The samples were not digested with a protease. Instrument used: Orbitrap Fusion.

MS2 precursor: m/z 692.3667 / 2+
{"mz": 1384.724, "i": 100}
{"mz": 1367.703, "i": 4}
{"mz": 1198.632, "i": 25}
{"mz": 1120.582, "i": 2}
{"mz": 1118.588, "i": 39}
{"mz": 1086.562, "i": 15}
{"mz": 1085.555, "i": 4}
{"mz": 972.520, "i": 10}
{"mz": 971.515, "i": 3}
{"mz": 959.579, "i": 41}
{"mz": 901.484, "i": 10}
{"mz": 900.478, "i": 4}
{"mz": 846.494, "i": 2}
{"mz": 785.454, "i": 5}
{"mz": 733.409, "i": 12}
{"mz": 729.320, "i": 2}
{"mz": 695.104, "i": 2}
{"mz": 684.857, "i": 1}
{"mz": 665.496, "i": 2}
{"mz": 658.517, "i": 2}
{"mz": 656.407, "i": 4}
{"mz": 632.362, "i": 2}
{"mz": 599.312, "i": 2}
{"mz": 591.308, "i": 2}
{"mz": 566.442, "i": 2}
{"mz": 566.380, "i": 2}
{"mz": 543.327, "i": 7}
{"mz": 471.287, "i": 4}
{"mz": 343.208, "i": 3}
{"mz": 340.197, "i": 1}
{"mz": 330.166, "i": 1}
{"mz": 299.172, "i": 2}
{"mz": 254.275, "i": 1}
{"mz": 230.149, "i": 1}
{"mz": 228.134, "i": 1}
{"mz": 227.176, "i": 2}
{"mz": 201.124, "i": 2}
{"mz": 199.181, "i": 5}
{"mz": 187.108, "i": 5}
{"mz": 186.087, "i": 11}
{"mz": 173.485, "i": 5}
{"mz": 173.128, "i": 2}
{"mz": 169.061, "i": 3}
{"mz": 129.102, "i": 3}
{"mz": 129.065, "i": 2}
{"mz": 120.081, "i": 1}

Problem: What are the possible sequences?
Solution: GQLNADEISLRPA
Estimated confidence: 99%

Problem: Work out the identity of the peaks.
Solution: b_2-NH3 (169.061) | b_2 (186.087) | y_2 (187.108) | b_3 (299.172) | int EIS (330.166) | y_3 (343.208) | y_5 (543.327) | y_11-NH3²⁺ (591.308) | b_11²⁺ (599.312) | y_6 (656.407) | y_7 (785.454) | y_8 (900.478) | y_9 (971.515) | y_10 (1085.555) | y_11 (1198.632)

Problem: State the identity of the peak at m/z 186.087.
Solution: m/z 186.087 = b_2; the first 2 residues (GQ), charge 1+.